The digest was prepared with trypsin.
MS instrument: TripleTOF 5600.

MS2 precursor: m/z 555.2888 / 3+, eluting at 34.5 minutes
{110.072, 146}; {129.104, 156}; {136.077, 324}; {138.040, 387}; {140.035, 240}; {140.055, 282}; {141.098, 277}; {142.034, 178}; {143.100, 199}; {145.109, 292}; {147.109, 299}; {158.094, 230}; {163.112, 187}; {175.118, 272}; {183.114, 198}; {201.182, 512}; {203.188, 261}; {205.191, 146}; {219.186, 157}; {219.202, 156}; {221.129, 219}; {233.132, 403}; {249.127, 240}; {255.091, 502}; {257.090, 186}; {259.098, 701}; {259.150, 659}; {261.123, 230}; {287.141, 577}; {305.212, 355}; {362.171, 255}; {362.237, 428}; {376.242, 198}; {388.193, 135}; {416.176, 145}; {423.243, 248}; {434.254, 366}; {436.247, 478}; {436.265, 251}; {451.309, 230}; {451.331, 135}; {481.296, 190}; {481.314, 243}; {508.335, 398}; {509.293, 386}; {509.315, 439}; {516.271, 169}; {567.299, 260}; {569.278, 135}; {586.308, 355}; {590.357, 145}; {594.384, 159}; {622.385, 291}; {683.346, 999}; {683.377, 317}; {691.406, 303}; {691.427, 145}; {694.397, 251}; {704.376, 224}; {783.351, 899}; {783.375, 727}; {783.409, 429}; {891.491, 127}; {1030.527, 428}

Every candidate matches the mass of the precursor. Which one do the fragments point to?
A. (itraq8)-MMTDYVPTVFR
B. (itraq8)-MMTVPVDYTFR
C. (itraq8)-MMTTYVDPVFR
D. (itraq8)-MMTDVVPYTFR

Select D ((itraq8)-MMTDVVPYTFR).

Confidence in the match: secure, 99%
Labelled peaks: 175.118 (y1) | 423.243 (y3) | 586.308 (y4) | 683.346 (y5) | 436.247 (b1) | 567.299 (b2) | 783.375 (b4) | 158.094 (y1-NH3) | 569.278 (y4-NH3) | 136.077 (Imm-Y)